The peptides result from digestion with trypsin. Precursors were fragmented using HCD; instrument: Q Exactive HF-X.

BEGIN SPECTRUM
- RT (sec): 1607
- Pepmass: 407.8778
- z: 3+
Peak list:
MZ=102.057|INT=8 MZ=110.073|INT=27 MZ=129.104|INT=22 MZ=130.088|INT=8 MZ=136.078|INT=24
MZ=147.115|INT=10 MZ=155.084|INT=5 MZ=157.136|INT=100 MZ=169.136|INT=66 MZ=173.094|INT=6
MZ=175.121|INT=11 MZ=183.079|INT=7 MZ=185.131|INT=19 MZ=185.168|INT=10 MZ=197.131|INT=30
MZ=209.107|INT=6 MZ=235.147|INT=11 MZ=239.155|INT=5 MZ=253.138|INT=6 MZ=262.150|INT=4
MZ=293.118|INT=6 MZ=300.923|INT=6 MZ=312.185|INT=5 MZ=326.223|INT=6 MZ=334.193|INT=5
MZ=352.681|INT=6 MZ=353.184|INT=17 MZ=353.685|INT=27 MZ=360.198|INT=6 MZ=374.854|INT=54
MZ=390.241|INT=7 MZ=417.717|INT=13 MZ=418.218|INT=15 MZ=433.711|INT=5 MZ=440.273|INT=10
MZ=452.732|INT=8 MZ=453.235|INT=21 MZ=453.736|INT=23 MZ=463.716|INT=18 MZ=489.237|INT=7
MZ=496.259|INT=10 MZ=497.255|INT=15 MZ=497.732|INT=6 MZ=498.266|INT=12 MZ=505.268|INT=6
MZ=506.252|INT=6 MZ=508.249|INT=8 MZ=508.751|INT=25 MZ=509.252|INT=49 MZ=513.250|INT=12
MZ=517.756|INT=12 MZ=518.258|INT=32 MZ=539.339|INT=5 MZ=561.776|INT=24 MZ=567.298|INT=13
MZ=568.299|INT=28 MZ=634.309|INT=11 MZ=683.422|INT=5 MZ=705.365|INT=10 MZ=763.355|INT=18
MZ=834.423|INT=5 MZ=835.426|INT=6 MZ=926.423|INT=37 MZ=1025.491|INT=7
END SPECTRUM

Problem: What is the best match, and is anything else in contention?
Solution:
1. VPVYEEDKDK (confident, 99%)

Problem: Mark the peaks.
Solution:
102.057 → imm. E
129.104 → y1-18
130.088 → y1-17
136.078 → imm. Y
147.115 → y1
169.136 → a2
197.131 → b2
253.138 → y4^2
360.198 → internal-PVY
374.854 → y9^3
390.241 → y3
463.716 → y7^2
489.237 → internal-PVYE
505.268 → y4
513.250 → y8^2
561.776 → y9^2
634.309 → y5
763.355 → y6
926.423 → y7
1025.491 → y8